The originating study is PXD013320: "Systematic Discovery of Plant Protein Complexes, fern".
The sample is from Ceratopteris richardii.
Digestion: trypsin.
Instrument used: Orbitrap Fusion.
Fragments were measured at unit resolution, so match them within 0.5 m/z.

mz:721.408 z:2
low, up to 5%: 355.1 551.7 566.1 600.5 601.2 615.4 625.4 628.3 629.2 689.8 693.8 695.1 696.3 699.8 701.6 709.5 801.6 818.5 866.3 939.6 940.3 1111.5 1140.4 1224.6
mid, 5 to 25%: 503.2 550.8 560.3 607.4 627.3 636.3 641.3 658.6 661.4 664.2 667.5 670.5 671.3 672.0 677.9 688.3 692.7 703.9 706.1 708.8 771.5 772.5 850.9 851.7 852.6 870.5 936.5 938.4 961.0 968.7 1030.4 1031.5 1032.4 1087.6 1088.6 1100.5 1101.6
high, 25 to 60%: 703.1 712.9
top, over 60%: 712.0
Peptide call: LGALGC[Carbamidomethyl]VTPELLAK
Posterior probability: 99%
Formula: C64H112N16O19S
Order not shown by the fragments: L1-L4, P9-L11, A13-K14
Peak assignments: parent-H2O 2+ (712.0), y10 (1087.6), y8 (870.5), y6 (670.5), y7 (771.5), y9 (1030.4), y10 isotope (1088.6), y9 isotope (1031.5), b12 (1224.6), b11 (1111.5), b4 (355.1)